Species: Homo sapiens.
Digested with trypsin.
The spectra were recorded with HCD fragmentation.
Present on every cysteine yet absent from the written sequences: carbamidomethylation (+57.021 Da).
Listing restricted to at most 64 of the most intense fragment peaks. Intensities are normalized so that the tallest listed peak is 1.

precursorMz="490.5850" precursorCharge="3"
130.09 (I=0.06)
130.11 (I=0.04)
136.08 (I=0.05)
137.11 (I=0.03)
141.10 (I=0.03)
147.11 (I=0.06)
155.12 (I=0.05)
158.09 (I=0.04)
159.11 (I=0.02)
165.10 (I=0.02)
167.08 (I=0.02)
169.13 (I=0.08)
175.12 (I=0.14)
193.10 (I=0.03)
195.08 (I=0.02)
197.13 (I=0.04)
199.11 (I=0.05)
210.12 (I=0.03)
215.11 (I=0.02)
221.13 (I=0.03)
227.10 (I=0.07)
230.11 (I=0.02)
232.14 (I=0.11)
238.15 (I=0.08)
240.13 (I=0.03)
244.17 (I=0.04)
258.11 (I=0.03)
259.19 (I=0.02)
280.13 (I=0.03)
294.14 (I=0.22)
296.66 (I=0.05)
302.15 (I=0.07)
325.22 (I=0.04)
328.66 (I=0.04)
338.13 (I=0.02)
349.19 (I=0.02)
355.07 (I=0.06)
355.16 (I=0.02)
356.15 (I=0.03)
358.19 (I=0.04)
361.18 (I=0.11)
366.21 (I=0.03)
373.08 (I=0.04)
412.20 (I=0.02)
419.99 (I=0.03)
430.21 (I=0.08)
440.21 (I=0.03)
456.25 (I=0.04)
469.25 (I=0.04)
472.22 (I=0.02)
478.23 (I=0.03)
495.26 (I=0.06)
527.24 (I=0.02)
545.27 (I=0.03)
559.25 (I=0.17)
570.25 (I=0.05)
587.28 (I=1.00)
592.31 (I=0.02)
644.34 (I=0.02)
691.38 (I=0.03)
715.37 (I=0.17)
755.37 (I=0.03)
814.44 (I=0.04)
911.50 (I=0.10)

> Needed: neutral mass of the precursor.
Taking the proton mass 1.00728 off the m/z and then multiplying by 3 gives 1468.733 Da.

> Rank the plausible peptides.
[Acetyl]-MKQEPVKPEEGR
Chance of being right: 99%

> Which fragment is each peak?
158.09 y1-NH3+; 169.13 internal PV-CO; 175.12 y1+; 197.13 internal PV; 199.11 internal EP-CO; 215.11 y2-NH3+; 227.10 internal EP; 230.11 internal QE-CO; 232.14 y2+; 258.11 internal QE; 280.13 b4++; 294.14 y5++; 302.15 b2+; 325.22 internal PVK; 328.66 b5++; 338.13 internal PEE-H2O; 349.19 y6-H2O++; 355.16 internal QEP; 356.15 internal PEE; 358.19 y6++; 361.18 y3+; 412.20 b3-H2O+; 430.21 b3+; 456.25 y8++; 472.22 y4-H2O+; 559.25 b4+; 570.25 y5-NH3+; 587.28 y5+; 715.37 y6+; 755.37 b6+; 814.44 y7+; 911.50 y8+

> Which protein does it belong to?
Transforming protein RhoA (RHOA, P61586), residues 134 to 145.

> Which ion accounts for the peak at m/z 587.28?
That's y5+ at m/z 587.28, in other words the last 5 residues (PEEGR), charge 1+.